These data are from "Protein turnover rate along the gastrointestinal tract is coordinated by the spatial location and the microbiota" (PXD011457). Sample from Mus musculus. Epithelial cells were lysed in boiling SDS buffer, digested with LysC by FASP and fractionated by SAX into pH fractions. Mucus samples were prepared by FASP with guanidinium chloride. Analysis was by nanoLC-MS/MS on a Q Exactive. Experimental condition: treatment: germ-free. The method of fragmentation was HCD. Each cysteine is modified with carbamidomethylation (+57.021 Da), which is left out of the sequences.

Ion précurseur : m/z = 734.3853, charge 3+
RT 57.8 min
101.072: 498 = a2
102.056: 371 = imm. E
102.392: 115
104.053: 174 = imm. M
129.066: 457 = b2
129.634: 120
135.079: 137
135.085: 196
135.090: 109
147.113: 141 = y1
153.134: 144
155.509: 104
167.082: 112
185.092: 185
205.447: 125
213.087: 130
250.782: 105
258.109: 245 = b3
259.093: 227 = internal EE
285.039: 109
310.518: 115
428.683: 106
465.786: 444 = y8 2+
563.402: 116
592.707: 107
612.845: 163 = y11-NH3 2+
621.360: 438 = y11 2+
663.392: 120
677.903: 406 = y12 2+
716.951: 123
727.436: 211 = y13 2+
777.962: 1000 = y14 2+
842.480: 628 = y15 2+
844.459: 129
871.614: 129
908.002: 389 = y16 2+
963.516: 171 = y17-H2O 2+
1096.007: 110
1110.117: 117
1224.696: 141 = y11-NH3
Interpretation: GAEEMETVIPVDVMRRAGIK [very strong]
PTMs: none
Calculated monoisotopic mass: 2200.1344 Da
Explained intensity: 68%
Protein: Parkinson disease protein 7 homolog (Park7, Q99LX0)
Residues whose order the peaks leave open: G1-A2, P10-D12, V13-I19